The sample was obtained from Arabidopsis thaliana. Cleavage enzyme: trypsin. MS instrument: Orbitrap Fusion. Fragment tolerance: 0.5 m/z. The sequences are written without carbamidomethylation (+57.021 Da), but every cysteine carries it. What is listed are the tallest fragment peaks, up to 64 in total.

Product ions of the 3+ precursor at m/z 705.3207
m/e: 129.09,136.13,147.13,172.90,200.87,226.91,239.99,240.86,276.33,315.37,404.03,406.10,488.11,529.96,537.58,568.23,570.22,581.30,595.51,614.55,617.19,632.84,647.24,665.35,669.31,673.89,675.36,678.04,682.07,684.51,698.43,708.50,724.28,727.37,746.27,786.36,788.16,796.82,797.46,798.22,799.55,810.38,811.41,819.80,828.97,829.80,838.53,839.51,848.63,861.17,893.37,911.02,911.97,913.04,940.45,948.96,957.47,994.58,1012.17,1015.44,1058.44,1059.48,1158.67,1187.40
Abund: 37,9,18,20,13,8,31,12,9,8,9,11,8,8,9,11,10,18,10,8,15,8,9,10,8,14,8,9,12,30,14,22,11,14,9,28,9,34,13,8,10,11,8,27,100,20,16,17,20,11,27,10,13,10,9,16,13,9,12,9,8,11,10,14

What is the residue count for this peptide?
Length: 17 residues.

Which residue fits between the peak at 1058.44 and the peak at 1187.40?
Subtraction gives 128.96, which matches the residue mass of glutamate (E) (129.04).

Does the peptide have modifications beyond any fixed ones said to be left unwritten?
Yes. Mods: oxidation on M10.

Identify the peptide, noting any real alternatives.
1. AEEKPEDKEM(ox)TLEEYEK, 99%

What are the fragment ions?
828.97: y13^2, 129.09: y1-H2O, 684.51: b6, 893.37: y7-H2O or y14^2, 147.13: y1, 838.53: b14^2, 1187.40: y9, 200.87: b2, 957.47: y15^2, 810.38: y6, 568.23: y4, 136.13: Y immonium, 1058.44: y8, 529.96: y8^2